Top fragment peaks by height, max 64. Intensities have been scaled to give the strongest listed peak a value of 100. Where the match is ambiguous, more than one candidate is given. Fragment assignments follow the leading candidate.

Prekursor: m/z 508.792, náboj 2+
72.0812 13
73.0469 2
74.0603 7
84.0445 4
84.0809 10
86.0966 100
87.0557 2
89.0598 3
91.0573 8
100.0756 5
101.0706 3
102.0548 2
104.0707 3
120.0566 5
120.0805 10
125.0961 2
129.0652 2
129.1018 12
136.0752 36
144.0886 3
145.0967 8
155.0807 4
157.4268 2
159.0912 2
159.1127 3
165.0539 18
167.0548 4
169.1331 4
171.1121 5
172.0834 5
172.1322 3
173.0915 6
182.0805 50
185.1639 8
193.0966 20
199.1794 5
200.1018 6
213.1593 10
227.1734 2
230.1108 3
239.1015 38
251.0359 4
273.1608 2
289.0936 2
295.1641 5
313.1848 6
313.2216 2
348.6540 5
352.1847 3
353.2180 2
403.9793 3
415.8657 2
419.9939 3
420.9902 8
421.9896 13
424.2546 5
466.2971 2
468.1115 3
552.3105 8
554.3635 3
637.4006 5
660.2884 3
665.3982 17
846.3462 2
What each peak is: a1 84.0445, immonium K-NH3 84.0809, immonium L/I 86.0966, immonium Q 101.0706, immonium Y 136.0752, internal LG 171.1121, y1 182.0805, internal IL-CO 199.1794, internal AQ 200.1018, internal IL 227.1734, y2 239.1015, internal AQI 313.1848, internal LKA 313.2216, y3 352.1847, b3 353.2180, b4 424.2546, b5 552.3105, a6 637.4006, b6 665.3982
Proposed peptide: (pyro)-QLKAQILGY, probability 0.99
Elemental formula: C48H77N11O13
Calculated monoisotopic mass: 1015.5702 Da
Intensity explained: 56%
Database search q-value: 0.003
Protein match: Centriole and centriolar satellite protein OFD1 (OFD1, O75665)
Protein's organism: Homo sapiens
Neutral mass: 1015.569 Da
Order taken from the database: Q1-K3

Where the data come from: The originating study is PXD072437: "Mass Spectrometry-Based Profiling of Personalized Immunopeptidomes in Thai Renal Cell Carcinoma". Derived from Homo sapiens. Experimental condition: material: kidney tumour tissue; clinical group: renal cell carcinoma; extract: HLA class I immunopeptides (W6/32 immunoprecipitation); fraction: 5. No digest: the peptides were measured without adding a protease. Tandem mass spectra were obtained on Q Exactive HF.